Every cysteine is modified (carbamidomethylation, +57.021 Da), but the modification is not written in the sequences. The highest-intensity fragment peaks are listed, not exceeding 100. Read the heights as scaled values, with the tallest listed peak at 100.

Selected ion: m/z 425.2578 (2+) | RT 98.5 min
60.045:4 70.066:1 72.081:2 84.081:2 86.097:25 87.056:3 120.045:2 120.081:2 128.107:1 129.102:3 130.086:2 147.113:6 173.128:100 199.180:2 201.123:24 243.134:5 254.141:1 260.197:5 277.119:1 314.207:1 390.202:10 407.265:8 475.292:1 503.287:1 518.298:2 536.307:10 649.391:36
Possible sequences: {"SLLEFLK": "very strong, 99%"}
Monoisotopic mass: 848.5008 Da; Mass error: +0.3 ppm; Matched intensity: 95%; Bond coverage: 5 of 6; Source protein: Uncharacterized protein (CNAG_03959, J9VLL1); Protein positions: 45-51; Stretches of unproven order: S1-L2
Identified fragments:
* 147.113 = y1 +K
* 260.197 = y2 +L
* 407.265 = y3 +F
* 536.307 = y4 +E
* 649.391 = y5 +L
* 201.123 = b2 +SL
* 314.207 = b3 +L
* 129.102 = y1-18
* 130.086 = y1-17
* 518.298 = y4-18
* 60.045 = a1
* 173.128 = a2
* 243.134 = internal-LE
* 277.119 = internal-EF
* 390.202 = internal-LEF
* 503.287 = internal-LLEF
* 84.081 = imm. K-17
* 86.097 = imm. L/I
* 120.081 = imm. F

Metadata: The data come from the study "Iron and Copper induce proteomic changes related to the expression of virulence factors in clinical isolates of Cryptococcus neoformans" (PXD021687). The sample was taken from Cryptococcus neoformans VNI. Conditions of this sample: strain: clinical isolate 2807 (VNI); material: cytoplasmic protein extract of yeast cells; medium: minimal medium. Proteolysis was carried out with trypsin. Acquisition instrument: Q Exactive HF.